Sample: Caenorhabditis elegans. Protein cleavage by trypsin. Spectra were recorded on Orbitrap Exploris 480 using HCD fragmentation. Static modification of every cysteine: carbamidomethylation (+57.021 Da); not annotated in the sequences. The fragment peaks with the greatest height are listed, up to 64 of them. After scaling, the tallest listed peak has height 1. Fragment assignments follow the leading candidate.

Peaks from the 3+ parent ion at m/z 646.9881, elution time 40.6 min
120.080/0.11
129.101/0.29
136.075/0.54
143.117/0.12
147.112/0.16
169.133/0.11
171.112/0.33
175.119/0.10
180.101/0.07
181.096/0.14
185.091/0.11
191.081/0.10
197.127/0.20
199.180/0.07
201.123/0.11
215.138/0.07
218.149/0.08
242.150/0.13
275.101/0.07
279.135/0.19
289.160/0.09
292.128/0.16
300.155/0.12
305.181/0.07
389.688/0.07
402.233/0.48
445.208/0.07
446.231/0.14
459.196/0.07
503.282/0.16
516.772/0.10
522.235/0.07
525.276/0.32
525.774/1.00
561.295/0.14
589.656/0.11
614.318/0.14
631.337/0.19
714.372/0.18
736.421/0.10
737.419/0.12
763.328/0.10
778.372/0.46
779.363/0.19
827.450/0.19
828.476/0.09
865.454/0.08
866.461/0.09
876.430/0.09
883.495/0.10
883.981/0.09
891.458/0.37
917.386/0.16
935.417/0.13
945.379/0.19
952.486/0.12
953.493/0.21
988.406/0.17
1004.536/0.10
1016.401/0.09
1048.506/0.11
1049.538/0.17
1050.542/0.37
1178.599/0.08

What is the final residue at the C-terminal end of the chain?
Lysine, symbol K.

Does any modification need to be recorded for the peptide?
Yes, the peptide has oxidation on M11.

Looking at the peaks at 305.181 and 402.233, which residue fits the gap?
Peak-to-peak difference 97.052; matches proline (P), residue mass 97.053.

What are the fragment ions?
{"136.075": "imm Y", "402.233": "y4", "778.372": "y7", "891.458": "y8", "129.101": "y1-H2O", "631.337": "y6", "714.372": "y7-CH4SO", "503.282": "y5", "147.112": "y1", "292.128": "b2", "917.386": "b8-H2O", "446.231": "y8++", "614.318": "y6-NH3", "935.417": "b8", "300.155": "int LDA", "201.123": "y2-NH3", "1004.536": "y9", "763.328": "b6", "218.149": "y2", "389.688": "y7++", "275.101": "b2-NH3", "305.181": "y3"}

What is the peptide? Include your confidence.
YQENLDATILM(ox)QTPSAK - 0.99